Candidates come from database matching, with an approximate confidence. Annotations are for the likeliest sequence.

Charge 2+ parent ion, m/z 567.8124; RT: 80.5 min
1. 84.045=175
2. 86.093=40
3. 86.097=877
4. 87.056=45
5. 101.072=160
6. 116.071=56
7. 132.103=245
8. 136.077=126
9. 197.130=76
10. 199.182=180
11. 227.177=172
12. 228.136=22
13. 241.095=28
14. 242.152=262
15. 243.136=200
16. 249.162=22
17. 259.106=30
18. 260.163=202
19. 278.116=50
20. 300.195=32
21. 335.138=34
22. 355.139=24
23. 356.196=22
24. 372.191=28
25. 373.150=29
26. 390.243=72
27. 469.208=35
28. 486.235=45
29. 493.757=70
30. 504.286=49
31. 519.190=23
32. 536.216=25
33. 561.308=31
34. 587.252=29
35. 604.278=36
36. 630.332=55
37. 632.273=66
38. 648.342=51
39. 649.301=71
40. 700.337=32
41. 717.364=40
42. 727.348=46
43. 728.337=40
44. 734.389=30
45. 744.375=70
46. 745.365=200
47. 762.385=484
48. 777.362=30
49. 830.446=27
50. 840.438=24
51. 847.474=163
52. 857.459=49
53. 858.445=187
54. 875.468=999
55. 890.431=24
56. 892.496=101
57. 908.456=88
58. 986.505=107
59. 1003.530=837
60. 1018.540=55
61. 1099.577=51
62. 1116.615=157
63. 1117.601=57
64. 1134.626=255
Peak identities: y1 +L (132.103) | y2 +Q (260.163) | y8 (908.456) | b2 +IL (227.177) | b3 +Y (390.243) | b4 +N (504.286) | b5 +G (561.308) | b6 +S (648.342) | b7 +N (762.385) | b8 +I (875.468) | b9 +Q (1003.530) | y2-H2O (242.152) | y2-NH3 (243.136) | b6-H2O (630.332) | b7-H2O (744.375) | b7-NH3 (745.365) | b8-H2O (857.459) | b8-NH3 (858.445) | b9-NH3 (986.505) | a2 (199.182) | a7 (734.389) | a8 (847.474) | prec (1134.626) | int NI (228.136) | int NGS-H2O (241.095) | int NGS (259.106) | int YN (278.116) | int YNG (335.138) | int NIQ (356.196) | int GSNI (372.191) | int NGSN (373.150) | imm. Q-NH3 (84.045) | imm. L/I (86.097) | imm. N (87.056) | imm. Q (101.072) | imm. Y (136.077)
Putative peptide: ILYNGSNIQL
Confidence in the match: 99%
Theoretical neutral mass: 1133.6081 Da
Precursor error: +1.9 ppm
Bond coverage: 8 of 9
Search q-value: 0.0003
Source protein: KAT8 regulatory NSL complex subunit 1-like protein (KANSL1L, A0AUZ9)
Protein positions: 112-121
Organism: Homo sapiens
Precursor neutral mass: 1133.610 Da
Residues the ladder does not order: none

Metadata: The sample under study is from Homo sapiens. Experimental condition: run type: fraction series; strain: SK-N-MC expressing HLA-A*02:01; material: cells; health: Ewing sarcoma; treatment: untreated; extract: HLA class I peptides (bb7.2 immunoprecipitation); fraction: 3. Protease treatment was omitted before the peptides were measured. Measured on Orbitrap Fusion.